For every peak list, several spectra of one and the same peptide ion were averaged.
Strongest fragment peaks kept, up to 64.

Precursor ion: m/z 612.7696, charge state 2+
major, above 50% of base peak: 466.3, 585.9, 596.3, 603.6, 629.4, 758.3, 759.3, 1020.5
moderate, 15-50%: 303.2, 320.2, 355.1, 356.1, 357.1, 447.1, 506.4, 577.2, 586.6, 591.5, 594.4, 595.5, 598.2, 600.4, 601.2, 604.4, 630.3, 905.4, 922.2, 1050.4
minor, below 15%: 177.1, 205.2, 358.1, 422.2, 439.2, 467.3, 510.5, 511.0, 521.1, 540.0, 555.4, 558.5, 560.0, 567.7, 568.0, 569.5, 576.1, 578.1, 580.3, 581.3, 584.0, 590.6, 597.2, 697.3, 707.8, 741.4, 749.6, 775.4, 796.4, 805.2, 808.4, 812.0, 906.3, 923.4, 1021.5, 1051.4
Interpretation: GFDFEYYQR
How sure: very strong, 99%
Could also be: none close
PTMs: none
Explained intensity: 43%
Bond coverage: 7 of 8
From protein: Probable proteasome subunit beta type-2 (pup1, Q09841)
Residues: 9-17
Organism: Schizosaccharomyces pombe
Fragment ions: 303.2 y2 | 466.3 y3 | 629.4 y4 | 758.3 y5 | 905.4 y6 | 1020.5 y7 | 205.2 b2 | 320.2 b3 | 596.3 b5 | 1050.4 b8 | 177.1 a2 | 439.2 a4 | 741.4 b6-H2O or y5-NH3 | 603.6 parent-H2O(2+) | 597.2 b5 isotope | 630.3 y4 isotope | 906.3 y6 isotope | 1021.5 y7 isotope | 1051.4 b8 isotope

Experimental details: Taxonomy: Schizosaccharomyces pombe. Precursor fragmentation: CID. Fragment tolerance: 0.5 m/z.